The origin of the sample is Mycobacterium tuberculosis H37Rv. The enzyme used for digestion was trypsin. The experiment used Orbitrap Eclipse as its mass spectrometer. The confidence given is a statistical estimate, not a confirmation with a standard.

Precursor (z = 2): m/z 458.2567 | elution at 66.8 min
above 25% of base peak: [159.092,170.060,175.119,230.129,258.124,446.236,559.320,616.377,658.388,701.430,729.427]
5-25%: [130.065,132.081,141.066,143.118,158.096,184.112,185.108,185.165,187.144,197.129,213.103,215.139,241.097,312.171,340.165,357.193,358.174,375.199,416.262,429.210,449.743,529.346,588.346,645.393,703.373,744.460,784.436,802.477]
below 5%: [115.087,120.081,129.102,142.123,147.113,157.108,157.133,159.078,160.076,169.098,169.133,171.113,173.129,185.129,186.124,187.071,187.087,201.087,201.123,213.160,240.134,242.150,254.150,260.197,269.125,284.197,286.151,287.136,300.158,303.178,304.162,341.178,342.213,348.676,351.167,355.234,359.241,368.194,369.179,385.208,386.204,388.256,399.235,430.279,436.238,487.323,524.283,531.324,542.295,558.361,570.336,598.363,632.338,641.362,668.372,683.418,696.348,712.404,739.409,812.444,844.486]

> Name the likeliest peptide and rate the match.
1. WAVLAAER (very strong)

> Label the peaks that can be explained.
175.119 y1 +R; 304.162 y2 +E; 375.199 y3 +A; 446.236 y4 +A; 559.320 y5 +L; 658.388 y6 +V; 729.427 y7 +A; 258.124 b2 +WA; 357.193 b3 +V; 157.108 y1-H2O; 286.151 y2-H2O; 287.136 y2-NH3; 358.174 y3-NH3; 429.210 y4-NH3; 542.295 y5-NH3; 641.362 y6-NH3; 712.404 y7-NH3; 230.129 a2; 449.743 p-NH3²⁺; 157.133 int LA-CO; 185.129 int LA; 185.165 int VL-CO; 201.087 int AE; 213.160 int VL; 284.197 int AVL; 355.234 int AVLA; 385.208 int LAAE; 159.092 imm(W)
Likely also present: GIVSAVGAIK, 2+, precursor 457.79. Ions: 147.113 y1; 171.113 b2; 260.197 y2; 388.256 y4; 487.323 y5; 558.361 y6; 645.393 y7; 744.460 y8